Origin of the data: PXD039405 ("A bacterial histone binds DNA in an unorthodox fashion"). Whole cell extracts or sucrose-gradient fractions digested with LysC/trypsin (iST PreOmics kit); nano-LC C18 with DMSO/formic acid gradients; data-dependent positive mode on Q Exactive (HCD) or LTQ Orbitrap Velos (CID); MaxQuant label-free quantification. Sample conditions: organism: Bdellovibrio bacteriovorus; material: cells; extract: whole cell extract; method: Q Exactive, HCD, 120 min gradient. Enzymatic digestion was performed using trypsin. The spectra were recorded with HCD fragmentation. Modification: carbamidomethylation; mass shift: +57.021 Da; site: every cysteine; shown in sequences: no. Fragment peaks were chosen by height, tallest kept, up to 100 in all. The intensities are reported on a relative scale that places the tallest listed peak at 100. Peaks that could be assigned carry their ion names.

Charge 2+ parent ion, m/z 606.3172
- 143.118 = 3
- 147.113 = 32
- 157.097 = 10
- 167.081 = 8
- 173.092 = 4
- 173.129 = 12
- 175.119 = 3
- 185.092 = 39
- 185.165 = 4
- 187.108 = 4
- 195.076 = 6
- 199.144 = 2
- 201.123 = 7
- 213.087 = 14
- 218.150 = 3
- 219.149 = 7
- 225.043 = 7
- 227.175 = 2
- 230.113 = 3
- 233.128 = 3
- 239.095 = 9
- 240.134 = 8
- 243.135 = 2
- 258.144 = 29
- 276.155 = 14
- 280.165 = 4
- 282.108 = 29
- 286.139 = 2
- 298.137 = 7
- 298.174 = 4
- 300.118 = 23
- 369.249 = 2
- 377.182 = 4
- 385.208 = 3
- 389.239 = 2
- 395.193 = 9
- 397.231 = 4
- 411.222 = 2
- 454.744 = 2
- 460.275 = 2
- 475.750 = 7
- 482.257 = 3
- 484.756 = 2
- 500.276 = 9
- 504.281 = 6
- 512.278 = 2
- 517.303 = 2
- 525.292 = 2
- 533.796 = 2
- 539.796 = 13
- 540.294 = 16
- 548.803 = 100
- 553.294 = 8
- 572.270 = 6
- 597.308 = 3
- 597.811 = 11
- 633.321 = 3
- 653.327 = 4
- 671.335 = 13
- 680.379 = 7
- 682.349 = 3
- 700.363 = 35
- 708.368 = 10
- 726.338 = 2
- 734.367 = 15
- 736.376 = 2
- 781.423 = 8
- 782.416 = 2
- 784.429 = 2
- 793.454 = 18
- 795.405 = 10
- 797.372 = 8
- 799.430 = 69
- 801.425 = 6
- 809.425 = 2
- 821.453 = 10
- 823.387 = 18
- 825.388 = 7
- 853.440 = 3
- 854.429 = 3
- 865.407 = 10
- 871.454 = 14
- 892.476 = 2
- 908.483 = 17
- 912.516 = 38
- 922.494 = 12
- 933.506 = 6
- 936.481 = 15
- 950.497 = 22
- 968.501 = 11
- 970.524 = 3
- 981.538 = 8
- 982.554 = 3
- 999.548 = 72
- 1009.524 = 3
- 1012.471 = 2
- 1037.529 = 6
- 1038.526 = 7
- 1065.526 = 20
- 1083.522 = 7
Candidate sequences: unassigned